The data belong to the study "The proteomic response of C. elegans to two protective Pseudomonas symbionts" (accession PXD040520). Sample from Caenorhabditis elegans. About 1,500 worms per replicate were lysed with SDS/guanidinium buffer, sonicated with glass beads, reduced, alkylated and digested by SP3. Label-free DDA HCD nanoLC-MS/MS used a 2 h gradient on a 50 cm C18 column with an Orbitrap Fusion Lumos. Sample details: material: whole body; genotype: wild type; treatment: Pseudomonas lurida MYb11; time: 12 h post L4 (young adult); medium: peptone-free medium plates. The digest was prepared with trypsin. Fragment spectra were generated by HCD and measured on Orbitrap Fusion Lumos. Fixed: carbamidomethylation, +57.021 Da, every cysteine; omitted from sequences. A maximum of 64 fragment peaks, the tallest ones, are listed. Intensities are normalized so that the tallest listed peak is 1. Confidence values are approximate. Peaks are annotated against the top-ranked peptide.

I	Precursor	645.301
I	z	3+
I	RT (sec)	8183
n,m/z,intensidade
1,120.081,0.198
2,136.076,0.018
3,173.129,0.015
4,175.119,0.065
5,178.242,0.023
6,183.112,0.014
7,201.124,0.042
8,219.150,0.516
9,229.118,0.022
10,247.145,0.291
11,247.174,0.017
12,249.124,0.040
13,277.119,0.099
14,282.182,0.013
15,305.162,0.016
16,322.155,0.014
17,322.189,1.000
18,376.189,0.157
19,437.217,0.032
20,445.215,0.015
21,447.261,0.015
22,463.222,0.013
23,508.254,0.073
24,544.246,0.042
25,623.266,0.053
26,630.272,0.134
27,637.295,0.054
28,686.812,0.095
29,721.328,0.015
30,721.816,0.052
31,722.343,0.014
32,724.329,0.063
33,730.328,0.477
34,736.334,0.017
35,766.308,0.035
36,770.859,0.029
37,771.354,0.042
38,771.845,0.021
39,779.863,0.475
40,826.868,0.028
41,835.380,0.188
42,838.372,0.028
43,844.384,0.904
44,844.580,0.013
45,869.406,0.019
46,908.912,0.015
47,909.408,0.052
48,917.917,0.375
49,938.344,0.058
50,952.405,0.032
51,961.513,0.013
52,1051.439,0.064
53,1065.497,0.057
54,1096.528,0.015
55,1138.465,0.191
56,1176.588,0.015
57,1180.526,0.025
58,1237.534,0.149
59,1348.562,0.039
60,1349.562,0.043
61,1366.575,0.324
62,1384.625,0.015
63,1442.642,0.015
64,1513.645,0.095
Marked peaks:
* 175.119 = y1 +R
* 322.189 = y2 +F
* 437.217 = y3 +D
* 508.254 = y4 +A
* 637.295 = y5 +E
* 724.329 = y6 +S
* 838.372 = y7 +N
* 1065.497 = y9 +LN
* 630.272 = y11++ +GD(na)
* 686.812 = y12++ +L
* 730.328 = y13++ +S
* 779.863 = y14++ +V
* 844.384 = y15++ +E
* 917.917 = y16++ +F
* 247.145 = b2 +VF
* 376.189 = b3 +E
* 869.406 = b8
* 1096.528 = b10 +LN
* 305.162 = y2-NH3
* 721.328 = y13-H2O++
* 721.816 = y13-NH3++
* 770.859 = y14-H2O++
* 771.354 = y14-NH3++
* 835.380 = y15-H2O++
* 908.912 = y16-H2O++
* 909.408 = y16-NH3++
* 219.150 = a2
* 173.129 = int SL-CO
* 183.112 = int SL-H2O
* 201.124 = int SL
* 229.118 = int EV
* 249.124 = int FE-CO
* 277.119 = int FE
* 463.222 = int FEVS
* 120.081 = F immonium
Peptide call: VFEVSLGDLNNSEADFR plus a sodium ion in place of a proton (+21.982 Da), site not determined [good, 90%]
Measured neutral mass: 1932.881 Da